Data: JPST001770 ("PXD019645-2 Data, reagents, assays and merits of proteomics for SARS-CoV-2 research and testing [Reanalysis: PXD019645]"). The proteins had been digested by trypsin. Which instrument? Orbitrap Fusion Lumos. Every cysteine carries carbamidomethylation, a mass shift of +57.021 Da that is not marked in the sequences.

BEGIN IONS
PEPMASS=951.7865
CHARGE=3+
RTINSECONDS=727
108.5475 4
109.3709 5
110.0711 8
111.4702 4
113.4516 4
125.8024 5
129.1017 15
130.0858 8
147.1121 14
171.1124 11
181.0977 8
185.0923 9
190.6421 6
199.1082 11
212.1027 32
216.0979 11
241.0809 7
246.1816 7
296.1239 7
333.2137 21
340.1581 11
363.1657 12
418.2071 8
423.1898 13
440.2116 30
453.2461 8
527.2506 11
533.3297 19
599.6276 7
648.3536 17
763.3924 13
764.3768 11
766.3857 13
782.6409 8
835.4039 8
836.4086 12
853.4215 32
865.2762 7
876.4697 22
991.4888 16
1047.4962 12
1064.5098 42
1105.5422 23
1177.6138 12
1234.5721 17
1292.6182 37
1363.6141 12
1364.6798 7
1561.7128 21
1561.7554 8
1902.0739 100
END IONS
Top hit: KFTNFQSPNIDPTEENDLDDSLSVK
Reliability: confident
Alternatives: none
Modifications: none
Calculated monoisotopic mass: 2852.3352 Da
Intensity explained: 69%
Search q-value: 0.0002
Assignments: 129.10 = y1-H2O, 130.09 = y1-NH3, 147.11 = y1, 171.11 = int. PT-CO, 181.10 = int. PT-H2O, 185.09 = int. SP, 199.11 = int. PT, 212.10 = int. PN, 216.10 = int. TN, 246.18 = y2, 333.21 = y3, 363.17 = int. FTN, 418.21 = b7-H2O^2, 440.21 = int. PNID, 533.33 = y5, 648.35 = y6, 763.39 = y7, 766.39 = b6, 835.40 = b7-H2O, 836.41 = b7-NH3, 853.42 = b7, 876.47 = y8, 991.49 = y9, 1047.50 = b9-NH3, 1064.51 = b9, 1105.54 = y10, 1177.61 = b10, 1234.57 = y11, 1292.62 = b11, 1363.61 = y12, 1561.71 = y14